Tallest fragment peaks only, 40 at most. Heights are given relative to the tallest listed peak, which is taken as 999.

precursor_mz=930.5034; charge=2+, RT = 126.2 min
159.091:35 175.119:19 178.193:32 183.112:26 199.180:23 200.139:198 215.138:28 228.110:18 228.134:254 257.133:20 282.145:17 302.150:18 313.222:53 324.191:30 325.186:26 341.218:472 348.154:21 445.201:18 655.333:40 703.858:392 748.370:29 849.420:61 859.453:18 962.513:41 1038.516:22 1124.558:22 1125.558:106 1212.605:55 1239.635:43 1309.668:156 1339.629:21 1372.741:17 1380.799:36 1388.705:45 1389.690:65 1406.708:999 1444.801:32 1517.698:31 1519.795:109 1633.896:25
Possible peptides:
1) NLIIPPSYLTSINQMR (prob. 0.99)
Modified residues: none | Molecular formula: C83H138N22O24S | Explained intensity: 87% | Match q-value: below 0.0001 | From protein: Diacylglycerol kinase epsilon (DGKE, P52429) | Neutral mass: 1858.992 Da
Peak annotations:
mz,ion
175.119,y1
748.370,y6
849.420,y7
962.513,y8
1125.558,y9
1212.605,y10
1309.668,y11
655.333,y11++
1406.708,y12
703.858,y12++
1519.795,y13
228.134,b2
341.218,b3
1388.705,y12-H2O
1389.690,y12-NH3
324.191,b3-NH3
200.139,a2
313.222,a3
215.138,int LT
282.145,int PPS
348.154,int PSY

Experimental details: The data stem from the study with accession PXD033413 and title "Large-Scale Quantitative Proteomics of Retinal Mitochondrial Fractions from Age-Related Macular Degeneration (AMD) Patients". Sample organism: Homo sapiens. Sample details: material: retinal pigment epithelium, organelle-enriched fraction; clinical group: early AMD (Minnesota Grading System stage 2). Cleavage enzyme: trypsin. MS instrument: Orbitrap Fusion Lumos.